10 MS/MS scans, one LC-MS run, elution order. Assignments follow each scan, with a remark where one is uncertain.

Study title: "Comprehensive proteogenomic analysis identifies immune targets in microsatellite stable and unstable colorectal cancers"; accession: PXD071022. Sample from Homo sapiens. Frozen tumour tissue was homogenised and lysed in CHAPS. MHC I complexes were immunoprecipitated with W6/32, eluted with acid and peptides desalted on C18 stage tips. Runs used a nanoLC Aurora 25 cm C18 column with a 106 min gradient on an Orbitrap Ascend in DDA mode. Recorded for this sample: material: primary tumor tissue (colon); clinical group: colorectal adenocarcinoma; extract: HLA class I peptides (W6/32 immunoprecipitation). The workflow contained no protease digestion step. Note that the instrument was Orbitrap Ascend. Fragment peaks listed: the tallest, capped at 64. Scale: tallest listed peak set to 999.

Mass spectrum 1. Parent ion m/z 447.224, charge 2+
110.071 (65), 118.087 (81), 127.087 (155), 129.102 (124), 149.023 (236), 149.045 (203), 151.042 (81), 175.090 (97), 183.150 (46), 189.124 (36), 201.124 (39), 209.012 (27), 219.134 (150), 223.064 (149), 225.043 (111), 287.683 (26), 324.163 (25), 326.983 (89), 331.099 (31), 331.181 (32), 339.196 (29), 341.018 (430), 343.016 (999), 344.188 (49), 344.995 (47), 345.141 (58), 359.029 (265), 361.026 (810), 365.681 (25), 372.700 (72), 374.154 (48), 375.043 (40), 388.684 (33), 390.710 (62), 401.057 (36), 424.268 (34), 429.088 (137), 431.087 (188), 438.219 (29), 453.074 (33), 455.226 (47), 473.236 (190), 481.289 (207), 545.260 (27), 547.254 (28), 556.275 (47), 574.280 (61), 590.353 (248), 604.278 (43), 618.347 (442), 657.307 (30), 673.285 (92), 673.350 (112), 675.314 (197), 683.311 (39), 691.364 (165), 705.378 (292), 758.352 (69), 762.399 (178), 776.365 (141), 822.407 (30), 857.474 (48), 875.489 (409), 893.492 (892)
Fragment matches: 118.087 [y(1) +V]; 219.134 [y(2) +T]; 691.364 [y(7)]; 822.407 [y(8) +M]; 331.181 [b(3) +AMK]; 547.254 [b(5) +TD]; 604.278 [b(6) +G]; 675.314 [b(7) +A]; 776.365 [b(8) +T]; 388.684 [b(8)^2]; 201.124 [y(2)-H2O]; 545.260 [y(6)-H2O]; 673.350 [y(7)-H2O]; 657.307 [b(7)-H2O]; 758.352 [b(8)-H2O]; 175.090 [a(2)]; 438.219 [precursor-H2O^2]
Candidates, best first:
1. AMKTDGATV, highly likely
Formula: C36H64N10O14S
Intensity explained: 14%
Bonds covered: 7 of 8
Source protein: Sterol regulatory element-binding protein 1 (SREBF1, P36956)
Probably mixed in: RPAVGHSGL (2+), giving 189.124 [y(2)]; 424.268 [b(4)]; 481.289 [b(5)]; 618.347 [b(6)]; 705.378 [b(7)]; 762.399 [b(8)]

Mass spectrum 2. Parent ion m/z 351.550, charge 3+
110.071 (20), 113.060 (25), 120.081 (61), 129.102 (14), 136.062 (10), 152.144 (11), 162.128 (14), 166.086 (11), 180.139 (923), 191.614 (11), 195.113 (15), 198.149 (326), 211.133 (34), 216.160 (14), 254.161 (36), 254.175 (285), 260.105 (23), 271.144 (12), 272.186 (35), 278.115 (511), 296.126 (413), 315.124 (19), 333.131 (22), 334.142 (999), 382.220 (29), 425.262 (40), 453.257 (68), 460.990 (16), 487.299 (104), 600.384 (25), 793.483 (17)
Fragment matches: 487.299 [y(4)]; 600.384 [y(5) +L]; 254.161 [b(2) +RP]; 382.220 [b(3) +Q]; 191.614 [b(3)^2]; 453.257 [b(4) +A]; 793.483 [b(7) +LAR]; 425.262 [a(4)]
Candidates, best first:
1. RPQALARQL, highly likely
Formula: C45H81N17O12
Intensity explained: 8%
Bonds covered: 5 of 8
Source protein: DNA-binding death effector domain-containing protein 2 (DEDD2, Q8WXF8)

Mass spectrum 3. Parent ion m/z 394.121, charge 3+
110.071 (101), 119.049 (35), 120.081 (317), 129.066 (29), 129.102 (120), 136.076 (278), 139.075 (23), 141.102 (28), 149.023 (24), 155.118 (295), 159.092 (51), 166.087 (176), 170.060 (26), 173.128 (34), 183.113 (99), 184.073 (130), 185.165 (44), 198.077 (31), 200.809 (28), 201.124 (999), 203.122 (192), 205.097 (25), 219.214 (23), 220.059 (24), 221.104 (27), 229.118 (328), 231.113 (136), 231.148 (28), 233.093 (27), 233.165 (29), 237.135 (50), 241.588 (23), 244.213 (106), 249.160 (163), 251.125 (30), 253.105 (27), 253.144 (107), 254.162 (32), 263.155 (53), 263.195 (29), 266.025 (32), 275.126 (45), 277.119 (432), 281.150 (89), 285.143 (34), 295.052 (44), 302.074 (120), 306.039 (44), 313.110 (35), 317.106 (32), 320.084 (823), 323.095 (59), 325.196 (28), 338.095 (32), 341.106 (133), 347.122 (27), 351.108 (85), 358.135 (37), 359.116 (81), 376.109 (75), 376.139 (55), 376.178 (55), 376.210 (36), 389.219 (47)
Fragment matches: no ion series assigned
Candidates, best first: unassigned

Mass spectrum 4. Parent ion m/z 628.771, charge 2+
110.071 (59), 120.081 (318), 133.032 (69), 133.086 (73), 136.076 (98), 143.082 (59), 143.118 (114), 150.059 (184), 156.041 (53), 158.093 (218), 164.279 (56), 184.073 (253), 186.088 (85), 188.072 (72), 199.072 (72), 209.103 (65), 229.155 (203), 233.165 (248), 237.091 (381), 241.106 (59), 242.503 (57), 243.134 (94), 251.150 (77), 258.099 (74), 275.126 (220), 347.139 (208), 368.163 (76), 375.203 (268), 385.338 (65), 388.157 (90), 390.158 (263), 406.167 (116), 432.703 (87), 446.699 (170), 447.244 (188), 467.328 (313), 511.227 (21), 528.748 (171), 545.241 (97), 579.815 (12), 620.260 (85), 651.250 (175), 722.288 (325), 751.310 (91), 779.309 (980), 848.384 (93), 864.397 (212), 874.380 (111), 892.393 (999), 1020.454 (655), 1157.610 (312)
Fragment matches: 150.059 [y(1) +M]; 237.091 [y(2) +S]; 275.126 [b(2) +HH]; 406.167 [b(3) +M]; 651.250 [b(6) +GGM]; 722.288 [b(7) +A]; 779.309 [b(8) +G]; 390.158 [b(8)^2]; 892.393 [b(9) +L]; 446.699 [b(9)^2]; 1020.454 [b(10) +Q]; 347.139 [y(3)-H2O]; 388.157 [b(3)-H2O]; 874.380 [b(9)-H2O]; 545.241 [b(11)-H2O^2]; 751.310 [a(8)]; 864.397 [a(9)]; 620.260 [precursor-NH3^2]; 110.071 [imm(H)]
Candidates, best first:
1. HHMGGMAGLQSM, almost certain
Formula: C50H81N17O15S3
Intensity explained: 57%
Bonds covered: 8 of 11
Source protein: Signal recognition particle subunit SRP54 (SRP54, P61011)

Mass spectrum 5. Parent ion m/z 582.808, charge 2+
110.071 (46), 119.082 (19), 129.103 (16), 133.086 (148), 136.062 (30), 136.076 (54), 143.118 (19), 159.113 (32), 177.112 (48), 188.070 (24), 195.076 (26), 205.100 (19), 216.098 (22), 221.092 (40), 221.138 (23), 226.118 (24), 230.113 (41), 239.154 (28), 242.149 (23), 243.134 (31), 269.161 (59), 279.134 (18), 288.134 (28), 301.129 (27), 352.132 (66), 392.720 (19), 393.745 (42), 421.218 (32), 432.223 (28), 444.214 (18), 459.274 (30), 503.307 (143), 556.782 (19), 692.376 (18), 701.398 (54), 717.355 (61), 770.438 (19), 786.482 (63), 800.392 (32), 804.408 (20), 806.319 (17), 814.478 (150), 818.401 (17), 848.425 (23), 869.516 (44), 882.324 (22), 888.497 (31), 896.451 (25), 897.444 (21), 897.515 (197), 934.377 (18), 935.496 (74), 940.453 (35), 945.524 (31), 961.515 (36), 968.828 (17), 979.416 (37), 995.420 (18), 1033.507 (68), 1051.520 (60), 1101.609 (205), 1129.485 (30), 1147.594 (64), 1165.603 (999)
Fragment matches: 269.161 [y(2) +HL]; 432.223 [y(3) +Y]; 692.376 [y(5) +FI]; 935.496 [y(7) +DK]; 230.113 [b(2) +TQ]; 896.451 [b(7)]; 1033.507 [b(8) +H]; 110.071 [imm(H)]; 136.076 [imm(Y)]
Candidates, best first:
1. TQDKFIYHL, highly likely
Formula: C55H81N13O15
Intensity explained: 11%
Bonds covered: 5 of 8
Source protein: Spermatogenesis-associated protein 6 (SPATA6, Q9NWH7)

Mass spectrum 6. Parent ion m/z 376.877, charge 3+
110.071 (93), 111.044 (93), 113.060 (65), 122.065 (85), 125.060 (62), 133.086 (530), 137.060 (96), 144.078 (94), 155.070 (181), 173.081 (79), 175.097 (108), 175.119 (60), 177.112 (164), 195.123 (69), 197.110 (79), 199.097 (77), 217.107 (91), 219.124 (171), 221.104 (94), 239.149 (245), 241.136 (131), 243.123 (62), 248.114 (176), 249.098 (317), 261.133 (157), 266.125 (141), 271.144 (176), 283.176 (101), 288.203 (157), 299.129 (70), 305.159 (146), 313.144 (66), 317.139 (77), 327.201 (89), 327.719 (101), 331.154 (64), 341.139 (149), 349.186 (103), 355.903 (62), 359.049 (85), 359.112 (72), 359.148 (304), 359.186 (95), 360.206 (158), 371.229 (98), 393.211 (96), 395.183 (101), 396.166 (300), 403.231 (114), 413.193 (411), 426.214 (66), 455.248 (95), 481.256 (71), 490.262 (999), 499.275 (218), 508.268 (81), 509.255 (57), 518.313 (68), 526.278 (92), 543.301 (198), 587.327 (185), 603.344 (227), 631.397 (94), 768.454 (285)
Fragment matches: 288.203 [y(2) +RL]; 403.231 [y(3) +D]; 490.262 [y(4) +S]; 603.344 [y(5) +L]; 266.125 [b(2) +QH]; 413.193 [b(3) +F]; 526.278 [b(4) +L]; 248.114 [b(2)-H2O]; 249.098 [b(2)-NH3]; 395.183 [b(3)-H2O]; 396.166 [b(3)-NH3]; 508.268 [b(4)-H2O]; 509.255 [b(4)-NH3]; 110.071 [imm(H)]
Candidates, best first:
1. QHFLLSDRL, almost certain
Formula: C51H81N15O14
Intensity explained: 35%
Bonds covered: 6 of 8
Source protein: Acidic fibroblast growth factor intracellular-binding protein (FIBP, O43427)

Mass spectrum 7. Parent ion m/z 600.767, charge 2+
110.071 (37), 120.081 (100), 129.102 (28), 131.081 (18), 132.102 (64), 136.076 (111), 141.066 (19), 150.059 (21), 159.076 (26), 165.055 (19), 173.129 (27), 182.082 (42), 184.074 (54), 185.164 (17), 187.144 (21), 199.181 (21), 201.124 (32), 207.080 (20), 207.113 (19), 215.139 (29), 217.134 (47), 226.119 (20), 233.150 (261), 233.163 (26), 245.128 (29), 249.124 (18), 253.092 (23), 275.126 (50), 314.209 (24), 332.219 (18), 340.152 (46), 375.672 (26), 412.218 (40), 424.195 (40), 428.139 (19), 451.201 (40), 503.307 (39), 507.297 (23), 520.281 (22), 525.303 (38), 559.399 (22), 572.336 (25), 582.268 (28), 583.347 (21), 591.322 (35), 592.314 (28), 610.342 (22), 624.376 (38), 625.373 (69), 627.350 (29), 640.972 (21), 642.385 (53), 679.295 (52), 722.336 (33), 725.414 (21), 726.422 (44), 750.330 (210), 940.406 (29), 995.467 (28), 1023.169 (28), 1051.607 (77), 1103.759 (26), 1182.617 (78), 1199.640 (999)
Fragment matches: 150.059 [y(1) +M]; 207.080 [y(2) +G]; 451.201 [y(4) +PF]; 275.126 [b(2) +HH]; 679.295 [b(5) +EFQ]; 340.152 [b(5)^2]; 750.330 [b(6) +A]; 375.672 [b(6)^2]; 424.195 [b(7)^2 +P]; 722.336 [a(6)]; 110.071 [imm(H)]; 120.081 [imm(F)]
Candidates, best first:
1. HHEFQAPFGM, almost certain
Formula: C55H73N15O14S
Intensity explained: 19%
Bonds covered: 6 of 9
Source protein: Methylsterol monooxygenase 1 (MSMO1, Q15800)

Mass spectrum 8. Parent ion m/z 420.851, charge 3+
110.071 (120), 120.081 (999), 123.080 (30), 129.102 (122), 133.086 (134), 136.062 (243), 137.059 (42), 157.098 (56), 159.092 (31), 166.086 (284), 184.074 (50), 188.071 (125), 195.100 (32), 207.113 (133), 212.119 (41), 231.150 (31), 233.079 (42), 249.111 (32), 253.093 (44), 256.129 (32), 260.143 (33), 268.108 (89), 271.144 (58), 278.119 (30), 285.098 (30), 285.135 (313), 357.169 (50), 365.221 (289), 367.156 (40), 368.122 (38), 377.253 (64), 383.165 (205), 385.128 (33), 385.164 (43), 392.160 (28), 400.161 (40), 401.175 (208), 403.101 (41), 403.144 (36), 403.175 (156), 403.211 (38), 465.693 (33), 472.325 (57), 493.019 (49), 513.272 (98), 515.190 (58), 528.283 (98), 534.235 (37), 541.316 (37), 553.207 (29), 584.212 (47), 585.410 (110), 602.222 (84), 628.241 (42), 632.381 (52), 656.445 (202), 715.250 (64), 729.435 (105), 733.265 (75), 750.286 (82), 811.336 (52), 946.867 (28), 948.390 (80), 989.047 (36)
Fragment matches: 166.086 [y(1) +F]; 528.283 [y(4) +KSF]; 285.135 [b(2) +FH]; 400.161 [b(3) +D]; 515.190 [b(4) +D]; 602.222 [b(5) +S]; 733.265 [b(6) +M]; 948.390 [b(8) +KS]; 256.129 [y(4)-NH3^2]; 584.212 [b(5)-H2O]; 715.250 [b(6)-H2O]; 465.693 [b(8)-H2O^2]; 368.122 [internal HDD]; 110.071 [imm(H)]; 120.081 [imm(F)]
Candidates, best first:
1. FHDDSMKSFF, almost certain
Formula: C58H77N13O17S
Intensity explained: 39%
Bonds covered: 7 of 9
Source protein: Chromatin assembly factor 1 subunit B (CHAF1B, Q13112)

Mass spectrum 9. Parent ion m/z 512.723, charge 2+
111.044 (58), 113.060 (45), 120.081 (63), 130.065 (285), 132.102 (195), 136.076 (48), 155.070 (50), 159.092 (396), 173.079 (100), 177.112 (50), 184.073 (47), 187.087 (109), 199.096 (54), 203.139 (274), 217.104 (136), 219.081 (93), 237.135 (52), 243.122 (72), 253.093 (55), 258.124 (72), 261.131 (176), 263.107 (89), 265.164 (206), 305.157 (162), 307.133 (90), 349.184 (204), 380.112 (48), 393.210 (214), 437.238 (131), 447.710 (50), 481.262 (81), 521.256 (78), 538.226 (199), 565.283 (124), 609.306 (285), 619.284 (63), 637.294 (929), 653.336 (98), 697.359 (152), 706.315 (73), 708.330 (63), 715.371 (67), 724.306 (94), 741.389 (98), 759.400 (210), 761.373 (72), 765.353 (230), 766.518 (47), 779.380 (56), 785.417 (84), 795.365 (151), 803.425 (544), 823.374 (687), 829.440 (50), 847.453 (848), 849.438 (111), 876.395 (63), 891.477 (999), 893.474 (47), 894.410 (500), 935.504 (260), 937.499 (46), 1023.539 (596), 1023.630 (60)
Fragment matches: no ion series assigned
Candidates, best first: no peptide assigned

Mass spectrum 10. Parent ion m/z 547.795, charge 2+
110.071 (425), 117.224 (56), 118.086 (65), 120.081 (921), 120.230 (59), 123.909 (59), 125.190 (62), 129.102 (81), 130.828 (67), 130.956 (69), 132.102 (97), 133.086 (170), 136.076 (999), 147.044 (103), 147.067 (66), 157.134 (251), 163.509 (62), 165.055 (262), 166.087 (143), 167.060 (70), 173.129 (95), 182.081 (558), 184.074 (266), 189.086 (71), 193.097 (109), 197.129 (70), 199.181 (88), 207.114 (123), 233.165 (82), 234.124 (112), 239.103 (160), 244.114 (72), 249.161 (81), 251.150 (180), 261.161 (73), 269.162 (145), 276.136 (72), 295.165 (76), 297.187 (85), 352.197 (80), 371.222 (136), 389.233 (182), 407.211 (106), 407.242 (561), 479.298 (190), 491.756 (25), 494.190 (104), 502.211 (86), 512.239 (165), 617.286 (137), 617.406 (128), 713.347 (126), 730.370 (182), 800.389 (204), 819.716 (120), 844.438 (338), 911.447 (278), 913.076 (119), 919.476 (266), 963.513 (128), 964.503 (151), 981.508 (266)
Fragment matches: 132.102 [y(1) +L]; 269.162 [y(2) +H]; 479.298 [y(4) +PL]; 844.438 [y(7) +SMF]; 981.508 [y(8) +H]; 251.150 [b(2) +IH]; 713.347 [b(6)]; 110.071 [imm(H)]; 120.081 [imm(F)]
Candidates, best first:
1. IHSMFPLHL, almost certain
Formula: C52H79N13O11S
Intensity explained: 25%
Bonds covered: 6 of 8
Source protein: Serine/threonine-protein phosphatase 6 regulatory ankyrin repeat subunit B (ANKRD44, Q8N8A2)